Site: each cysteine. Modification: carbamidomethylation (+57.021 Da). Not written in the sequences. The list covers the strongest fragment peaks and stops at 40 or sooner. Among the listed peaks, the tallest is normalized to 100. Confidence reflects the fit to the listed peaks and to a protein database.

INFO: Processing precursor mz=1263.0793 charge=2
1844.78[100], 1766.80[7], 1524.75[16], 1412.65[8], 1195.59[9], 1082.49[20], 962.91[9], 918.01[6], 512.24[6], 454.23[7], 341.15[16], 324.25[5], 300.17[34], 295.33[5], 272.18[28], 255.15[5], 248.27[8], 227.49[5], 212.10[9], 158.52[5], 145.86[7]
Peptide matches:
1. WLVDNDEELDTIDVNELDSYK - very likely, 90%
Formula: C110H165N25O43
Precursor mass error: -2.1 ppm
Bond coverage: 5 of 20
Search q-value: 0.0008
Taxon: Caenorhabditis elegans
Stretches of unproven order: W1-L2, V3-E8, L9-T11, D13-L17, D18-K21
Peak assignments: y4 at 512.24, y9 at 1082.49, y10 +I at 1195.59, y13 +LDT at 1524.75, b2 +WL at 300.17, a2 at 272.18

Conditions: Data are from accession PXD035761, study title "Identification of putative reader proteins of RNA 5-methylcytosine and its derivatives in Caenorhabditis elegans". The sample originates from Caenorhabditis elegans. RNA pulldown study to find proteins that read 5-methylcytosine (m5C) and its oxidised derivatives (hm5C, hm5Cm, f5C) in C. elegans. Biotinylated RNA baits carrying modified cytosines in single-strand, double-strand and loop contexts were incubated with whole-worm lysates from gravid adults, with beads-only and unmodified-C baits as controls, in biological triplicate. The sample: material: whole worm lysate, RNA bait pulldown; time: gravid adult; medium: NGM plates with E. coli HB101. Enzymatic digestion was performed using trypsin. Instrument: Q Exactive. Multiply charged fragments may be listed at their singly charged m/z, since the data were charge-deconvoluted.